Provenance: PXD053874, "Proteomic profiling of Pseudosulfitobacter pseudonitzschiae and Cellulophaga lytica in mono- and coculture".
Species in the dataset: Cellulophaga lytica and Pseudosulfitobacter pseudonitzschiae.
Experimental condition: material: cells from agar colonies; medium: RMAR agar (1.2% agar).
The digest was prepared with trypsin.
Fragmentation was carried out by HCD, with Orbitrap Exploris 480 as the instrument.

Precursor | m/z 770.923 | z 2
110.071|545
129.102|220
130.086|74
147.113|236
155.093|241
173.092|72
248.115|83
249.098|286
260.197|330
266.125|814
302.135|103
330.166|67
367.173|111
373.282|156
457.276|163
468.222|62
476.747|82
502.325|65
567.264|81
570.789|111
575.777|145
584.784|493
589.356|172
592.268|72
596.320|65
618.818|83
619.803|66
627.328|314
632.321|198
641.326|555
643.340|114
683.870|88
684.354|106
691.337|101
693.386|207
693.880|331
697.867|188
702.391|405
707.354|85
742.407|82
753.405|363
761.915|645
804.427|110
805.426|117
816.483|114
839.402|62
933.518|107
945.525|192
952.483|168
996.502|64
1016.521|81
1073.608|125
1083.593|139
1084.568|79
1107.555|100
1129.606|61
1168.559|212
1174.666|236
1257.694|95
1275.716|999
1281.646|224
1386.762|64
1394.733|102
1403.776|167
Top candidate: HQTTKENISEILK
Probability correct: 99%
Lower-ranked matches: nothing close
PTMs: none
Elemental formula: C66H113N19O23
Calculated mass: 1539.8257 Da
Bond coverage: 12 of 12
Source protein: 3-methyl-2-oxobutanoate dehydrogenase (2-methylpropanoyl-transferring) (Celly_2779, F0RB19)
Location: 226-238
Explained peaks: [(147.11, "y1 +K"), (260.20, "y2 +L"), (373.28, "y3 +I"), (502.33, "y4 +E"), (589.36, "y5 +S"), (816.48, "y7 +NI"), (945.53, "y8 +E"), (1174.67, "y10 +TK"), (1275.72, "y11 +T"), (1403.78, "y12 +Q"), (702.39, "y12^2"), (266.13, "b2 +HQ"), (367.17, "b3 +T"), (468.22, "b4 +T"), (596.32, "b5 +K"), (839.40, "b7 +EN"), (952.48, "b8 +I"), (476.75, "b8^2"), (1168.56, "b10 +SE"), (584.78, "b10^2"), (1281.65, "b11 +I"), (641.33, "b11^2"), (1394.73, "b12 +L"), (697.87, "b12^2"), (129.10, "y1-H2O"), (130.09, "y1-NH3"), (693.39, "y12-H2O^2"), (693.88, "y12-NH3^2"), (248.12, "b2-H2O"), (249.10, "b2-NH3"), (707.35, "b6-H2O"), (575.78, "b10-H2O^2"), (632.32, "b11-H2O^2"), (761.92, "parent-H2O^2"), (330.17, "ISE internal"), (110.07, "imm. H")]